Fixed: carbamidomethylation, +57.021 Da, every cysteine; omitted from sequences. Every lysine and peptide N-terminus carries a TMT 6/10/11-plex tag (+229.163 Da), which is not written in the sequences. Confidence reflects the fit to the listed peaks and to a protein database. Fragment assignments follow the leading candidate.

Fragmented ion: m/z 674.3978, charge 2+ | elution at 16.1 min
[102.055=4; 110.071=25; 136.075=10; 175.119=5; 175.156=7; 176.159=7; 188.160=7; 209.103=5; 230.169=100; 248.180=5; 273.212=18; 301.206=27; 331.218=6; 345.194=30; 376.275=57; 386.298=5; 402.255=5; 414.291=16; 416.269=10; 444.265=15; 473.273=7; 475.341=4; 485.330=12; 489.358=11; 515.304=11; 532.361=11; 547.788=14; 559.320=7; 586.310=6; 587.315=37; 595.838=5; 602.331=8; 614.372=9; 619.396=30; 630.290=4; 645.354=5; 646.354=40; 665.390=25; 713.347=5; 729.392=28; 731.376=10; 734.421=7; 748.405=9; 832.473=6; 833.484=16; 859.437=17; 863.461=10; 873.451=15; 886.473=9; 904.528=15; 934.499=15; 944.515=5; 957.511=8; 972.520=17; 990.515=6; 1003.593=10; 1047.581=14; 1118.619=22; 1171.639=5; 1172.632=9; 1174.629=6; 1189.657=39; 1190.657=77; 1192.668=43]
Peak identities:
m/z 102.055: immonium E
m/z 230.169: tag ion
m/z 345.194: b1
m/z 376.275: y1
m/z 416.269: a2
m/z 444.265: b2
m/z 489.358: y2
m/z 515.304: b3
m/z 602.331: b4
m/z 665.390: p-18^2+
m/z 731.376: b5
m/z 833.484: y5
m/z 859.437: b6
m/z 904.528: y6
m/z 972.520: b7
m/z 1003.593: y7
Best match: DVASEQLK
Match probability: 0.99
PTMs: only the fixed ones
Intensity explained: 35%
Backbone bonds with an ion: 7 of 7
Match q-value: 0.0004

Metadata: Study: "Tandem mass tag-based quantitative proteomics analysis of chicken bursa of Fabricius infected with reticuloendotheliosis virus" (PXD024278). The specimen is from Gallus gallus. Sample conditions: strain: specific-pathogen-free chicken; material: bursa of Fabricius; fraction: 5. Digestion of the proteins employed trypsin. Fragmentation was carried out by HCD, with Q Exactive Plus as the instrument.